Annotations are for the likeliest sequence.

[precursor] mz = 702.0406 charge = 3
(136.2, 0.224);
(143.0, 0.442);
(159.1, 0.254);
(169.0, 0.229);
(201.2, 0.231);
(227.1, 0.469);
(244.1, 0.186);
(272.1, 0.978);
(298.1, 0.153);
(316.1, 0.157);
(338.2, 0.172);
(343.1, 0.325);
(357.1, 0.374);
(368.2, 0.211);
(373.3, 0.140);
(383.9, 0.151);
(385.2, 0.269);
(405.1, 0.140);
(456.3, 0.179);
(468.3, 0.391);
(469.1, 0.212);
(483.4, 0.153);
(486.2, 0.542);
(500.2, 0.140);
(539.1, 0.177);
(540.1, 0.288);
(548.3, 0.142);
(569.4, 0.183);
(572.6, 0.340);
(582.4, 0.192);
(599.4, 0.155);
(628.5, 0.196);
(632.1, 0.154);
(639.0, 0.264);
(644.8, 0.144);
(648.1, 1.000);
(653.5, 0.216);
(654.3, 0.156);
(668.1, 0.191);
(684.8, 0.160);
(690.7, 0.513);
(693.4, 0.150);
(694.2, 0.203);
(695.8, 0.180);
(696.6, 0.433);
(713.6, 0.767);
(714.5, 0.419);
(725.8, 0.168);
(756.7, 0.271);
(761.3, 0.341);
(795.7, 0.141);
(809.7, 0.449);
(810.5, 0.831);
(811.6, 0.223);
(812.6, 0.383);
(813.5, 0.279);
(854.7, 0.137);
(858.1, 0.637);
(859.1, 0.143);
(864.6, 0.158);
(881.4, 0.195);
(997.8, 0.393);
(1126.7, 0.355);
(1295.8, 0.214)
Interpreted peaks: 385.2: y3, 486.2: y4, 713.6: y6, 812.6: y7, 997.8: y9, 1126.7: y10, 648.1: y12++, 881.4: y16++, 143.0: b2, 343.1: b4, 569.4: b6, 696.6: b14++, 809.7: b16++, 368.2: y3-NH3, 582.4: y5-NH3, 639.0: y12-H2O++, 244.1: a3, 272.1: y2 or b3, 599.4: y5 or y11++, 714.5: y6 isotope
Hits:
1. AAEAPELQPAEGQVNLTLPR (99%)
Share of listed intensity explained: 44%
Stretches of unproven order: E3-A4, P5-E6, L7-Q8, P9-A10, G12-Q13, N15-L16, L18-R20

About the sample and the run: This one is from Methylorubrum extorquens PA1. The sample: strain: PA1; material: bacterial cells; setting: in planta (Arabidopsis thaliana phyllosphere). The proteins underwent trypsin digestion. Instrument: Orbitrap Fusion, HCD. Fragment tolerance: 0.5 m/z.